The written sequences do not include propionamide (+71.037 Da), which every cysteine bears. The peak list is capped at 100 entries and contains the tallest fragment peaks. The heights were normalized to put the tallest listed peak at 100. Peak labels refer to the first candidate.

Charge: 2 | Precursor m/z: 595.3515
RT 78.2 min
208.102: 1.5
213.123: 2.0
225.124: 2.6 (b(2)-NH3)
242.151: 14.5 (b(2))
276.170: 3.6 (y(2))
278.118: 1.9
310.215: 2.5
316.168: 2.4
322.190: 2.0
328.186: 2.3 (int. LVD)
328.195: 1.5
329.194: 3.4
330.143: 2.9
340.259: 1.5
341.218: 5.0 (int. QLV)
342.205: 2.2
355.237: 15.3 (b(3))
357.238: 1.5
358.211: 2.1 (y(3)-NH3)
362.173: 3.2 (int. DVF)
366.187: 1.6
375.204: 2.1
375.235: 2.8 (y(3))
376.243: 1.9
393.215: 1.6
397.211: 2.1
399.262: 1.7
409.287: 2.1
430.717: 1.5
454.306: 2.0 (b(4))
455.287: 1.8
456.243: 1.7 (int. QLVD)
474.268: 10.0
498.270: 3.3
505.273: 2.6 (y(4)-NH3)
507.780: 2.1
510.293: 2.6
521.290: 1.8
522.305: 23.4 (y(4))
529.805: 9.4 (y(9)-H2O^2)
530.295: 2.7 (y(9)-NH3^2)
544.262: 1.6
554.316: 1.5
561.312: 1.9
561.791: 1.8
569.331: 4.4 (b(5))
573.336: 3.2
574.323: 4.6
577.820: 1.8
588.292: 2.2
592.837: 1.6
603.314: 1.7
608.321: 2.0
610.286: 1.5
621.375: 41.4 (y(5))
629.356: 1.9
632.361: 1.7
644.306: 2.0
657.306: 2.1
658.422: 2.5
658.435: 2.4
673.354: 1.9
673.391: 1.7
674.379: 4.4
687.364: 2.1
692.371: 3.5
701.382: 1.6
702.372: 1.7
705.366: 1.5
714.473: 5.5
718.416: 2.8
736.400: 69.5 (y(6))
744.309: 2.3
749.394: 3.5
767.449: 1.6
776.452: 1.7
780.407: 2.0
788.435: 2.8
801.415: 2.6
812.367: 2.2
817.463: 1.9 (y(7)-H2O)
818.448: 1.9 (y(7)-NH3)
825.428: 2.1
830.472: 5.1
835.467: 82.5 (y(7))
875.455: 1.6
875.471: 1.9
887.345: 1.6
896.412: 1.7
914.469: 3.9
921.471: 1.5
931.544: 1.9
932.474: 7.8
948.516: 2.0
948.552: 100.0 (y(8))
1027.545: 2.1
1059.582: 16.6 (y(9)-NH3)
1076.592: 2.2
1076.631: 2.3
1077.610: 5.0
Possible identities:
1. LQLVDVFVTR (0.99)
Mods: none; Chemical formula: C55H92N14O15; Theoretical neutral mass: 1188.6867 Da; Precursor mass error: +1.5 ppm; Intensity explained: 69%; Bond coverage: 7 of 9; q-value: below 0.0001; Neutral mass: 1188.688 Da; Cleavage: one end was not made by the enzyme; Residues whose order the peaks leave open: L1-Q2, T9-R10

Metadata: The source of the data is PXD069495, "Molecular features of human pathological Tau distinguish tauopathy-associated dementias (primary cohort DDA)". The sample derives from Homo sapiens. The sample: material: cerebral cortex; clinical group: chronic traumatic encephalopathy; extract: sarkosyl-insoluble fraction. Protease: trypsin. The spectra were recorded on timsTOF Pro.